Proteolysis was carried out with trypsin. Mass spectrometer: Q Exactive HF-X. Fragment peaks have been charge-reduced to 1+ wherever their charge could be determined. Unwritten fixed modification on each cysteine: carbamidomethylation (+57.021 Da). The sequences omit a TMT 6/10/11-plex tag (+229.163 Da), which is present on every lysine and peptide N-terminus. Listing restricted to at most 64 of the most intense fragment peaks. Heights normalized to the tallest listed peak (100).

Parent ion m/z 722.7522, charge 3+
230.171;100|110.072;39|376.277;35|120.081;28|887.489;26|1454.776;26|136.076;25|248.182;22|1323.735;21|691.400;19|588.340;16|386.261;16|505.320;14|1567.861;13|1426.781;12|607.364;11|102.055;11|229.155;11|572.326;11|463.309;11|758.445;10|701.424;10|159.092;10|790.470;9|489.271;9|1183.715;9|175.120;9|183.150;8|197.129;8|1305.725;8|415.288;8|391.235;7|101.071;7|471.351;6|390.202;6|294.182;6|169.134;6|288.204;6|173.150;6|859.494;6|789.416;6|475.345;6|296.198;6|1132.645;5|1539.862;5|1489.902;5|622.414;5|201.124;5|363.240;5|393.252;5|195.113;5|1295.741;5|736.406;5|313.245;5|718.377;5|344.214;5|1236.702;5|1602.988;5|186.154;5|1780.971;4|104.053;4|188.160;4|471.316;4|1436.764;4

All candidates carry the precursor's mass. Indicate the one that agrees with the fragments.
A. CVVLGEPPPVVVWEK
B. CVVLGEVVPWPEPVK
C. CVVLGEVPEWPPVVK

CVVLGEPPPVVVWEK (A). Counting the matched b and y ions gives 10 for A, 8 for B and 8 for C.

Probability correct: 99%
Fragment assignments:
Imm-E: 102.06
Imm-W: 159.09
tag ion: 230.17
PPV internal: 294.18
PVV internal: 296.20
y1: 376.28
b1: 390.20
PPPV internal: 391.24
PPVV internal: 393.25
b2: 489.27
y2: 505.32
b3: 588.34
y3: 691.40
b4: 701.42
b5: 758.45
y4: 790.47
a6: 859.49
b6: 887.49